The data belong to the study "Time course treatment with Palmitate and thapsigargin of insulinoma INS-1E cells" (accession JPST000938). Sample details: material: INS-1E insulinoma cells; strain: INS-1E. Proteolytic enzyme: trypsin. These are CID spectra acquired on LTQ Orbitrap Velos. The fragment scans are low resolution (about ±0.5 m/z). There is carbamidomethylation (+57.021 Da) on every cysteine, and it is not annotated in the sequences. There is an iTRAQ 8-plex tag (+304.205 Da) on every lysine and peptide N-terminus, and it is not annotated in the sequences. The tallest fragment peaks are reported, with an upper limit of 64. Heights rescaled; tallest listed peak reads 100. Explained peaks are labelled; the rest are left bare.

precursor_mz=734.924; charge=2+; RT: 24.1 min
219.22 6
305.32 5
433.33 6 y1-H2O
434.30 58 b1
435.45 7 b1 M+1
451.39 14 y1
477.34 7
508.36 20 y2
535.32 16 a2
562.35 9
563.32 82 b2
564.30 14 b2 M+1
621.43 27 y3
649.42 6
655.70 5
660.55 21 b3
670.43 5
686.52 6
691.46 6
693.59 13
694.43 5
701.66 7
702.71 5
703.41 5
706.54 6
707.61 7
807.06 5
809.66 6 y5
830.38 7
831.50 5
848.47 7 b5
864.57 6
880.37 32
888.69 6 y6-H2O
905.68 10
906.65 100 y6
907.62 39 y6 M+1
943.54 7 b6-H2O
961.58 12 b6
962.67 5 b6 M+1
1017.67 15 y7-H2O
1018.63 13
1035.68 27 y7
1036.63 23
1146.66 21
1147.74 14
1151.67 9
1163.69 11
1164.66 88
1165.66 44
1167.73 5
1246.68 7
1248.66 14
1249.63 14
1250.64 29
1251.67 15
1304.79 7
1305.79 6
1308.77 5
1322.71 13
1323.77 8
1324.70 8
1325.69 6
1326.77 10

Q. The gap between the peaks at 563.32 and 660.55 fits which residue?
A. The gap equals 97.23 and corresponds to proline (P), which has a residue mass of 97.05.

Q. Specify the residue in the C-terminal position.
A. It is lysine (K).

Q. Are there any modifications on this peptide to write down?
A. None.

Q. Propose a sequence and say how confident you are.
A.
* EEPSTLGK (0.99)